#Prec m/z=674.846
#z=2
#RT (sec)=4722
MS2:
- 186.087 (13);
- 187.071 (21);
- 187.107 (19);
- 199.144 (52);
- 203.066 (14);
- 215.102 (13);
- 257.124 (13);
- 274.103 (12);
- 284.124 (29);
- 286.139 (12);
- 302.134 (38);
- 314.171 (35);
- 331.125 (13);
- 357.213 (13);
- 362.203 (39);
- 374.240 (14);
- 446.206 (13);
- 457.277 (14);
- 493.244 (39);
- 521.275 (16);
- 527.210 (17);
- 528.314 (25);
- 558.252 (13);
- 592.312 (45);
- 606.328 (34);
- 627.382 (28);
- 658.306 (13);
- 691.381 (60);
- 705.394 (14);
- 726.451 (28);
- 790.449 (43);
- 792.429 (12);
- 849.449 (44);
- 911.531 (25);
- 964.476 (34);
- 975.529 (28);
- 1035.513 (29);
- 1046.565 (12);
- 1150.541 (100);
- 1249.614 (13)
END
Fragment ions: 187.071 = int DA | 199.144 = b2 | 215.102 = int VD | 286.139 = int VDA | 314.171 = b3 | 331.125 = int ADGS | 357.213 = int GSVL | 362.203 = y3 | 493.244 = y4 | 606.328 = y5 | 705.394 = y6 | 792.429 = y7 | 849.449 = y8 | 964.476 = y9 | 1035.513 = y10 | 1150.541 = y11 | 1249.614 = y12
Assignment: VVDADGSVLMSQK
Certainty: 0.90
Also possible: none found
Formula: C56H97N15O21S | Theoretical neutral mass: 1347.6704 Da | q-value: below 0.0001 | Source protein: Isocitrate dehydrogenase [NADP] (icd, Q8KFH5) | Position in protein: 438-450 | Taxon: Chlorobaculum tepidum
Likely co-fragmented peptide: VSDAGQVVAM(+15.99)QVK, 2+, precursor 674.35. Ions: 187.107 = b2 | 302.134 = b3 | 374.240 = y3 | 521.275 = y4 | 558.252 = b6 | 592.312 = y5 | 691.381 = y6 | 790.449 = y7 | 975.529 = y9 | 1046.565 = y10

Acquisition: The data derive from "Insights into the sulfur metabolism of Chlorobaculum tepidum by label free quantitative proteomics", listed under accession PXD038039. The sample was prepared from Chlorobaculum tepidum TLS. The protein sample was treated with trypsin for digestion. Fragmentation mode: HCD.